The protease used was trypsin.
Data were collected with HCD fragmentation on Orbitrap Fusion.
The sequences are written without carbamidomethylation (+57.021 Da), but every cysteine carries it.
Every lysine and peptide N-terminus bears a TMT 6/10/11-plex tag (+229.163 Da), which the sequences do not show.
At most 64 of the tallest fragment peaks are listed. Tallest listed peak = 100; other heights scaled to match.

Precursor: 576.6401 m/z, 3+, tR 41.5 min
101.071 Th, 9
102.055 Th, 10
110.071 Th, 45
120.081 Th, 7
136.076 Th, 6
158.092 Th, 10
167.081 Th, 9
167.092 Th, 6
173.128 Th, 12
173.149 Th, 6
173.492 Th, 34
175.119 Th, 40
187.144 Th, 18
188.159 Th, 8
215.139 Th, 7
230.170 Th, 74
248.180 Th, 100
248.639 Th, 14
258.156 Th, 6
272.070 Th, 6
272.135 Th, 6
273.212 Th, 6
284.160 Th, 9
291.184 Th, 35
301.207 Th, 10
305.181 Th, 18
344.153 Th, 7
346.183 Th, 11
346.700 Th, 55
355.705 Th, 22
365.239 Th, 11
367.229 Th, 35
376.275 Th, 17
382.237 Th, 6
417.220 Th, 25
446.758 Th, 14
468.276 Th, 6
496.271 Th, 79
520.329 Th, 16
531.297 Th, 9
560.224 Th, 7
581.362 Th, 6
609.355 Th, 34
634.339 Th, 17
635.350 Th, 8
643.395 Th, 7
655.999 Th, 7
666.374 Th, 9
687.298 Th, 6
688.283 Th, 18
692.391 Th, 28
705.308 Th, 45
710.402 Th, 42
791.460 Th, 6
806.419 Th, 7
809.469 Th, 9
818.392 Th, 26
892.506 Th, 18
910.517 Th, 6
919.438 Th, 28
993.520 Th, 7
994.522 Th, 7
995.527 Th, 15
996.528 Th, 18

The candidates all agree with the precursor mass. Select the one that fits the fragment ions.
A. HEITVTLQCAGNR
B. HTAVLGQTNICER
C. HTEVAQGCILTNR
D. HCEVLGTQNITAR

Choose A, HEITVTLQCAGNR. Matched b and y fragment ions: 15 for A, 3 for B, 4 for C and 2 for D.

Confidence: confident, 99%
Fragment annotation: 175.119 y1, 346.183 y3, 417.220 y4, 705.308 y6, 818.392 y7, 919.438 y8, 367.229 b1, 496.271 b2, 248.639 b2++, 609.355 b3, 305.181 b3++, 710.402 b4, 355.705 b4++, 809.469 b5, 910.517 b6, 158.092 y1-NH3, 272.135 y2-NH3, 560.224 y5-NH3, 688.283 y6-NH3, 692.391 b4-H2O, 346.700 b4-H2O++, 791.460 b5-H2O, 892.506 b6-H2O, 446.758 b6-H2O++, 468.276 a2, 581.362 a3, 187.144 int IT-CO, 215.139 int IT, 101.071 imm. Q, 102.055 imm. E, 110.071 imm. H, 230.170 whole tag